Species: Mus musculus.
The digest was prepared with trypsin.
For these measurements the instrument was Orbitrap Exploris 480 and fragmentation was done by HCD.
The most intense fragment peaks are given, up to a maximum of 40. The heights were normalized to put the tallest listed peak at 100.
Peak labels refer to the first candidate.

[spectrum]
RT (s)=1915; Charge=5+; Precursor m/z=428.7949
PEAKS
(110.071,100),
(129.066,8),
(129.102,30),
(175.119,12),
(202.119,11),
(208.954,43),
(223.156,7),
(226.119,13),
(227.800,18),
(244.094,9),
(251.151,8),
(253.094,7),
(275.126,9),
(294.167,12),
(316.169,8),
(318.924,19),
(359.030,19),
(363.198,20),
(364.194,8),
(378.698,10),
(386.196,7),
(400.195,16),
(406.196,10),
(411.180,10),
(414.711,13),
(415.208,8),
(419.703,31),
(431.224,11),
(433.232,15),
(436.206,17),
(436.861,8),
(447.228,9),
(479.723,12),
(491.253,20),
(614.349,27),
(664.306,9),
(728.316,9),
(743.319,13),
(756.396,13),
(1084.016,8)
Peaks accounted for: 175.119 (y1 +R) | 363.198 (y3 +TS) | 491.253 (y4 +Q) | 436.206 (y8(2+)) | 479.723 (y9(2+) +S) | 294.167 (b2 +HR) | 431.224 (b3 +H) | 756.396 (b6 +PLD) | 378.698 (b6(2+)) | 447.228 (b7(2+) +H) | 728.316 (b12(2+)) | 244.094 (internal-GEG) | 110.071 (immonium H)
Best match: HRHPLDHEC[+57.0215]SGEGHQTSR 99%
Modifications: carbamidomethylation on C9
Chemical formula: C85H130N34O30S
Theoretical neutral mass: 2138.9413 Da
Precursor mass error: -1.5 ppm
Matched intensity: 40%
Measured neutral mass: 2138.938 Da